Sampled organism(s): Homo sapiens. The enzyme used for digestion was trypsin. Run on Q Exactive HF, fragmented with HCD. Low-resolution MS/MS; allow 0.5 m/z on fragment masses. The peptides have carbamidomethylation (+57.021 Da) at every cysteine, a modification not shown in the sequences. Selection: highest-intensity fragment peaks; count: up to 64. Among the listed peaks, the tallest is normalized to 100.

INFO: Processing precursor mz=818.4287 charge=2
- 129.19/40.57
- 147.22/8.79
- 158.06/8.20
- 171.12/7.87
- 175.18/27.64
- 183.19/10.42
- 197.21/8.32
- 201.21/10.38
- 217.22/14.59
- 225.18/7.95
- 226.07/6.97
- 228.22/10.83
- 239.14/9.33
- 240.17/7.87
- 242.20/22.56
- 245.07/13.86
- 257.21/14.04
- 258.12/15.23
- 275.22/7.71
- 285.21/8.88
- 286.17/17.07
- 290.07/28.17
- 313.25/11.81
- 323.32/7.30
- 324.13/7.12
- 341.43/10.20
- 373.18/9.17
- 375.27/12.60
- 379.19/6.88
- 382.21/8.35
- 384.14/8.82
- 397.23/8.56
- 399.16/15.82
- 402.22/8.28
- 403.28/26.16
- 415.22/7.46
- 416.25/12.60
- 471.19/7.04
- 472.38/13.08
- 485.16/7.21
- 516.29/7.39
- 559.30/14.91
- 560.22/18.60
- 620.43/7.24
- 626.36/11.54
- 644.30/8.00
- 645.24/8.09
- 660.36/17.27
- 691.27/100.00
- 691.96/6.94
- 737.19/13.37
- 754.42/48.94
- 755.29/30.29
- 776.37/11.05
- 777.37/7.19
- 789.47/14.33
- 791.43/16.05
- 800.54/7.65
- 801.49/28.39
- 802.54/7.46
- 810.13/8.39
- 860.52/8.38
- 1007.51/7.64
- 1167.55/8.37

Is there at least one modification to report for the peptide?
No, none.

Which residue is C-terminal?
K (lysine).

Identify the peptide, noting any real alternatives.
KVIQCFAETGQVQK
Estimated probability: 99%

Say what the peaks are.
129.19	y(1)-H2O
147.22	y(1)
228.22	b(2)
257.21	y(2)-H2O
258.12	y(2)-NH3
275.22	y(2)
313.25	a(3)
323.32	b(3)-H2O
341.43	b(3)
485.16	y(4)-NH3
559.30	y(5)
660.36	y(6)
754.42	y(13)++
776.37	b(6)
777.37	b(6) isotope
789.47	y(7)
860.52	y(8)
1007.51	y(9)
1167.55	y(10)